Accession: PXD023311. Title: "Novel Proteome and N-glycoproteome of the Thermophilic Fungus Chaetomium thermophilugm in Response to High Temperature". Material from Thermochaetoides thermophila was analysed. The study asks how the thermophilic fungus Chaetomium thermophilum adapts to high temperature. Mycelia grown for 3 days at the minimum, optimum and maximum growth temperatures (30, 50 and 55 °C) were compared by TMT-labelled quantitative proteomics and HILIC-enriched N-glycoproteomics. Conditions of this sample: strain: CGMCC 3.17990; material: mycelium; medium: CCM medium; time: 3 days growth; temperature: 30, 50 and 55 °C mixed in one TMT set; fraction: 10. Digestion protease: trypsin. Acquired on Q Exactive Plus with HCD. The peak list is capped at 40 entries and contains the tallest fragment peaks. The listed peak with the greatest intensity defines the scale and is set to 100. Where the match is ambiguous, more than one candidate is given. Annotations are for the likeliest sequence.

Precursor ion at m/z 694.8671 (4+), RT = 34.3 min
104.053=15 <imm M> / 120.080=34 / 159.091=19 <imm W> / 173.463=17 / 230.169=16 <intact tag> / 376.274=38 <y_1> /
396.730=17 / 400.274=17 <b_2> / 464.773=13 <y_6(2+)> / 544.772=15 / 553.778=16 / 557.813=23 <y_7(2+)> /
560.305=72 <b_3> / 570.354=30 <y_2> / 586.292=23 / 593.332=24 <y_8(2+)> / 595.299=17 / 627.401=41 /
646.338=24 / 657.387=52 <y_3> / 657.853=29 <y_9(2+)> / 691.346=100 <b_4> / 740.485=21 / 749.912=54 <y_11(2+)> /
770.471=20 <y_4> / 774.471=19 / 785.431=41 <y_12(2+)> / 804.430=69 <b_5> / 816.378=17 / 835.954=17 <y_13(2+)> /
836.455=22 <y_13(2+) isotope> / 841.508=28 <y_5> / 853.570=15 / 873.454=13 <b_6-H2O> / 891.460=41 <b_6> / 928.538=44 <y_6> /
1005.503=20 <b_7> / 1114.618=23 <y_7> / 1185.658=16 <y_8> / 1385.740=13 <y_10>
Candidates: {"(tmt)-AVC(cam)MLSNTTAIAEAWSALSH(cam)K(tmt)": "90%"}
Calculated monoisotopic mass: 2775.4454 Da | Matched intensity: 76% | Backbone bonds with an ion: 19 of 20 | Protein: Tubulin alpha chain (CTHT_0015250, G0S1Y1) | Position in protein: 374-394 | Taxon: Chaetomium thermophilum | Neutral mass: 2775.439 Da